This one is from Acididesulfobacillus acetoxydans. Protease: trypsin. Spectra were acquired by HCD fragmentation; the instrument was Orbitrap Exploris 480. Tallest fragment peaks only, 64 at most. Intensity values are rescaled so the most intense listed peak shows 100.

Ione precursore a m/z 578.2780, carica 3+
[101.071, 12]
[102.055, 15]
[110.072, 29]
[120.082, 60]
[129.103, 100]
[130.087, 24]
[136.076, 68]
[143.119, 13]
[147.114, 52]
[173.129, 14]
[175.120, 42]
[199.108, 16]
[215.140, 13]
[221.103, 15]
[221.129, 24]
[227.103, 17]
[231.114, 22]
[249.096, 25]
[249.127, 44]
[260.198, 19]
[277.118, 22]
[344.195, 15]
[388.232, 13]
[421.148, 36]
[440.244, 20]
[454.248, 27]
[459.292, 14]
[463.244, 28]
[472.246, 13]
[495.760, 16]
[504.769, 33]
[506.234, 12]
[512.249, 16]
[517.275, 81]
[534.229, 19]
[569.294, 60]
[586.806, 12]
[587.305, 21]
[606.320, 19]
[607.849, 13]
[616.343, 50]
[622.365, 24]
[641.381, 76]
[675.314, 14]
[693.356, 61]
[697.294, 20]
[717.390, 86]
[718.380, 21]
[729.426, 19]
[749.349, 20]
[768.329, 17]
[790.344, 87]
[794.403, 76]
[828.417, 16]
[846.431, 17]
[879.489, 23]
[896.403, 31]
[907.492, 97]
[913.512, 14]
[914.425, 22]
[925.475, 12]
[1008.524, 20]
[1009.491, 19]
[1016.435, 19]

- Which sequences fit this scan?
    KYGYYDPETVENVR	99%

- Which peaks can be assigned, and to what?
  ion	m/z
b6	790.344
y6	717.390
y4	517.275
Y immonium	136.076
y5	616.343
y1	175.120
y8-H2O^2+	463.244
b8	1016.435
y7	846.431
y7-H2O	828.417
b4	512.249
E immonium	102.055
b5	675.314
y3	388.232
y8^2+	472.246
y8-H2O	925.475

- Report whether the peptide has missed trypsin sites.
  Yes, 1: after K1.

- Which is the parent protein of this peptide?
  4-hydroxybutyrate coenzyme A transferase (DEACI_1118, A0A8S0Y2A6), residues 64 to 77.

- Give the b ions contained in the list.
  b4, b5, b6 and b8.